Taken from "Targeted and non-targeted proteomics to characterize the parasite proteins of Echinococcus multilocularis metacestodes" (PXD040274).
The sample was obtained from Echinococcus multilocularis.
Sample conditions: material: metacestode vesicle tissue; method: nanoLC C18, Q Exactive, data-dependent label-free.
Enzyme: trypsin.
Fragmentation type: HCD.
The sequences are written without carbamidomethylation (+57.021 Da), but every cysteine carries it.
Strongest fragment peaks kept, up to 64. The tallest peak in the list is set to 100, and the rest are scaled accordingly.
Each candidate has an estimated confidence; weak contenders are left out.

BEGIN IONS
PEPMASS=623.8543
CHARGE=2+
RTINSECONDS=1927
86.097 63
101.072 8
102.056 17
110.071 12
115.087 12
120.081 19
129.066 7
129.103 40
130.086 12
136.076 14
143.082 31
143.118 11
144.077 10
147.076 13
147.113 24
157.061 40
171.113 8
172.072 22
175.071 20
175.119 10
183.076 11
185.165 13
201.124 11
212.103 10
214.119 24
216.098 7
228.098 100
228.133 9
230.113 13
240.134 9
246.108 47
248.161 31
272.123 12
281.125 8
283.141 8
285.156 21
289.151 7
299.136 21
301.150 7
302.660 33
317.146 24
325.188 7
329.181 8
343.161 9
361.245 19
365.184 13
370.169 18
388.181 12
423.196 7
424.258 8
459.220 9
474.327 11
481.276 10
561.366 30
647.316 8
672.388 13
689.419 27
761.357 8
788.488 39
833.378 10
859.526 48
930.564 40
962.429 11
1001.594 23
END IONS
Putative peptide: SSAAAAVQSLITK
Confidence: near certain
PTMs: none; Chemical formula: C53H95N15O19; Calculated monoisotopic mass: 1245.6929 Da; Explained intensity: 75%; Bonds covered: 11 of 12; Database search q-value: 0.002; Taxon: Echinococcus multilocularis; Measured neutral mass: 1245.694 Da; Cleavage: one end was not made by the enzyme; Residues the ladder does not order: none
Assignments:
- 228.098: b3-H2O
- 86.097: immonium L/I
- 859.526: y8
- 246.108: b3
- 930.564: y9
- 157.061: b2-H2O
- 129.103: y1-H2O
- 788.488: y7
- 143.082: int AA
- 248.161: y2
- 561.366: y5
- 689.419: y6
- 147.113: y1
- 214.119: int AAA
- 317.146: b4
- 1001.594: y10
- 285.156: int AAAA
- 299.136: b4-H2O
- 175.071: b2
- 361.245: y3
- 370.169: b5-H2O
- 230.113: int SAA
- 147.076: a2
- 672.388: y6-NH3
- 388.181: b5
- 130.086: y1-NH3
- 115.087: int AA-CO
- 201.124: int SL
- 474.327: y4
- 143.118: int AV-CO
- 212.103: int SAA-H2O
- 228.133: int VQ
- 459.220: b6
- 101.072: immonium Q
- 171.113: int AV
- 329.181: int QSL
- 301.150: int SAAA
- 216.098: int QS
- 289.151: a4